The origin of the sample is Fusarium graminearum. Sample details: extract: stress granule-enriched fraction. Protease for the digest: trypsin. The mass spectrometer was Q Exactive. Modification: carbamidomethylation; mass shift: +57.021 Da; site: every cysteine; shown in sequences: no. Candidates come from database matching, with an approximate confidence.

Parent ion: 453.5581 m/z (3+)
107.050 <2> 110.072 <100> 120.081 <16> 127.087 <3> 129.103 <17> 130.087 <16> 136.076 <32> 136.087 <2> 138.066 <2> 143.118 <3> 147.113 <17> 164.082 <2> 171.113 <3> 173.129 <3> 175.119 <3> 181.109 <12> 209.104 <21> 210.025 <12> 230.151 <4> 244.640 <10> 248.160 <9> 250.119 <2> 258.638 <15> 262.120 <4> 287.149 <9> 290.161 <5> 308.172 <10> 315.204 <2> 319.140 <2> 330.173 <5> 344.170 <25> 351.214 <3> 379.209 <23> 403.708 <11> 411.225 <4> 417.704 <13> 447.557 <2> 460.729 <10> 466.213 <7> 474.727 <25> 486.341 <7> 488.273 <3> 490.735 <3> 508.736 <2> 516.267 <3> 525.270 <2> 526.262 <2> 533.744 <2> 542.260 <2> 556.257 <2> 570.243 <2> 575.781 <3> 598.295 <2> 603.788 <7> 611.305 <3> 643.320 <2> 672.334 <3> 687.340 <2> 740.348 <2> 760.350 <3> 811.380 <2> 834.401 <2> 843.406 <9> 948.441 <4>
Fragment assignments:
mz,ion
110.072,immonium H
120.081,immonium F
129.103,y1-H2O
130.087,y1-NH3
136.076,immonium Y
143.118,internal AV-CO
147.113,y1
171.113,internal AV
181.109,a2
209.104,b2
230.151,y2-H2O
248.160,y2
258.638,b5²⁺
262.120,internal NF
287.149,b6²⁺
290.161,b3-H2O
308.172,b3
319.140,internal GNF
344.170,b7²⁺
351.214,a4
379.209,b4
411.225,y3
417.704,b8²⁺
447.557,precursor-H2O³⁺
466.213,b9-NH3²⁺
474.727,b9²⁺
488.273,a5
490.735,y8²⁺
516.267,b5
525.270,y4
556.257,b10²⁺
575.781,y10²⁺
611.305,y11²⁺
672.334,y5
687.340,b7
834.401,b8
843.406,y7
948.441,b9
Matches:
  HAVAHGNFNYTK, probability 0.99
Explained intensity: 81%
Bond coverage: 11 of 11
Species: Gibberella zeae